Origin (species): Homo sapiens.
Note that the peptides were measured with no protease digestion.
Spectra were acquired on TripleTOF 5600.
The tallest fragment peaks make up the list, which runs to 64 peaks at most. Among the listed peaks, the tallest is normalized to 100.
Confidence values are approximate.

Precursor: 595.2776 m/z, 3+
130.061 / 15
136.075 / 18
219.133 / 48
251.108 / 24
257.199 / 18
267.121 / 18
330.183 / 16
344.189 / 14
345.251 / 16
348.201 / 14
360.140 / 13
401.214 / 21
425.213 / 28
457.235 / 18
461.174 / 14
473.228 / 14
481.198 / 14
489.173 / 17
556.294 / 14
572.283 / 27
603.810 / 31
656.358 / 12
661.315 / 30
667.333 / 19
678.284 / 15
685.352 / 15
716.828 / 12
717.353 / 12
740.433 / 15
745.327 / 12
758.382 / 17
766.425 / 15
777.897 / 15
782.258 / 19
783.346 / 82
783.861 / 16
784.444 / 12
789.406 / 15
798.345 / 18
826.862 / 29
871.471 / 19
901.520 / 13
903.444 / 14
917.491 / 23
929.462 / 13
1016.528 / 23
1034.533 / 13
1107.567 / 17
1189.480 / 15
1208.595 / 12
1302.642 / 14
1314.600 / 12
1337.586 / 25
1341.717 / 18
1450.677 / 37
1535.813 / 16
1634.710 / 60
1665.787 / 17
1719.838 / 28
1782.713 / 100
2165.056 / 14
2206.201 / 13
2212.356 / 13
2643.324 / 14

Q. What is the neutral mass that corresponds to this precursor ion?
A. The expression (m/z − 1.00728) × 3 evaluates to 1782.811 Da.

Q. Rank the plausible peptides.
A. LPHVHTVSYGDDEDSL
Conf.: firm

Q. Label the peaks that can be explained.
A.
| m/z | ion |
|---|---|
| 136.075 | imm(Y) |
| 219.133 | y(2) |
| 348.201 | b(3) |
| 425.213 | int. HTVS |
| 603.810 | b(11)^2+ |
| 661.315 | b(12)^2+ |
| 716.828 | b(13)-H2O^2+ |
| 766.425 | b(7)-H2O |
| 783.346 | b(14)^2+ |
| 784.444 | b(7) |
| 826.862 | b(15)^2+ |
| 871.471 | b(8) |
| 1016.528 | b(9)-H2O |
| 1034.533 | b(9) |
| 1450.677 | b(13) |
| 1634.710 | b(15)-H2O |

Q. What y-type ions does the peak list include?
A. y2.

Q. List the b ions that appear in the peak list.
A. b3, b7, b8, b9, b11, b12, b13, b14 and b15.